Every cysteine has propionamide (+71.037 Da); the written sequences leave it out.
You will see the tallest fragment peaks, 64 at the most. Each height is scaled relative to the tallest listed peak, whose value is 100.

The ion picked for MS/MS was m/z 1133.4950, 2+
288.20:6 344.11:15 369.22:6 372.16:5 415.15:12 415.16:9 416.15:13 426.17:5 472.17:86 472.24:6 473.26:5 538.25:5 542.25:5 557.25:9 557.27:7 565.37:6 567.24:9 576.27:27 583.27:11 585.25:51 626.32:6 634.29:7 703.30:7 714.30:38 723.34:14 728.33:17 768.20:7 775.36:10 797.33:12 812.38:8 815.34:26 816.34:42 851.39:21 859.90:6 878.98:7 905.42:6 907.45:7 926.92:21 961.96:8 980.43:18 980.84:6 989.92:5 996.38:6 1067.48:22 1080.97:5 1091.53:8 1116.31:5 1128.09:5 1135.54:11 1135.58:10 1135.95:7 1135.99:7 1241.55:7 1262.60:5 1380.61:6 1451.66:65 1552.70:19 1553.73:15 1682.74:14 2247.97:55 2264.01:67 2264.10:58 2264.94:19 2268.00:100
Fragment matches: 576.27 (y6); 723.34 (y7 +F); 851.39 (y8 +Q); 980.43 (y9 +E); 1067.48 (y10 +S); 1451.66 (y13 +PLC); 1552.70 (y14 +T); 961.96 (y18^2); 344.11 (b3 +(ac)-ADD); 415.15 (b4 +A); 472.17 (b5 +G); 585.25 (b6 +L); 714.30 (b7 +E); 815.34 (b8 +T); 567.24 (b6-H2O); 797.33 (b8-H2O); 557.25 (a6)
Candidates:
1. (ac)-ADDAGLETPLCSEQFGSGEAR [0.99]
Modified residues: acetylation on the N-terminus
Formula: C93H144N26O38S
Calculated monoisotopic mass: 2264.9856 Da
Error: -4.5 ppm
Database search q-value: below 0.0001
From protein: RUS family member 1 (RUSF1, Q96GQ5)
Protein's organism: Homo sapiens
Observed mass: 2264.975 Da
Residues the ladder does not order: A1-D3, P9-C11, G16-R21

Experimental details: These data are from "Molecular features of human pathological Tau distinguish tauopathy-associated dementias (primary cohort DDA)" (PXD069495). Source organism: Homo sapiens. Sample details: material: cerebral cortex; clinical group: chronic traumatic encephalopathy; extract: sarkosyl-insoluble fraction. The digesting enzyme was trypsin. Spectrometer: timsTOF Pro.